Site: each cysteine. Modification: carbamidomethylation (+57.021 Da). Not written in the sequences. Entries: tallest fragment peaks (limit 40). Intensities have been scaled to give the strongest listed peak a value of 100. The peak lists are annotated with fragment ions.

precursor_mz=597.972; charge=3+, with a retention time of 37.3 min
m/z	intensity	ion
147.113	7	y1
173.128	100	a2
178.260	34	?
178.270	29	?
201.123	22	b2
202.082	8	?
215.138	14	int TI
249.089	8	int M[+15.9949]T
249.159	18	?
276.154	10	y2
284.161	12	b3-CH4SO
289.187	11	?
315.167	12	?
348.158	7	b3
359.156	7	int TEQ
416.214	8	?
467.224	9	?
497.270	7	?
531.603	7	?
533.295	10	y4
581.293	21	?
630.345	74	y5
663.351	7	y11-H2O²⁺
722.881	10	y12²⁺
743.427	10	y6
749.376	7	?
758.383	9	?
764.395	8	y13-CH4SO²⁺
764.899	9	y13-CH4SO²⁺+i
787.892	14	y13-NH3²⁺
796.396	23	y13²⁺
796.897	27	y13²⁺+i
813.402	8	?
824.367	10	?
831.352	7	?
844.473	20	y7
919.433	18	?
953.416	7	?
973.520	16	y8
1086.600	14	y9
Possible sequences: {"SIM[+15.9949]TEQLETIPKEEK": "99%"}
Modifications: oxidation on M3
Explained intensity: 65%
Backbone bonds with an ion: 10 of 14
Measured neutral mass: 1790.894 Da
Order taken from the database: S1-I2, T4-Q6, K12-E13

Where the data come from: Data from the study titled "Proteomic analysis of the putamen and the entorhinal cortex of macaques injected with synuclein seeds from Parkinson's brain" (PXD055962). Experimental condition: organism: Papio (baboon). enzyme=trypsin. Tandem mass spectra were obtained on Orbitrap Fusion Lumos by means of HCD fragmentation.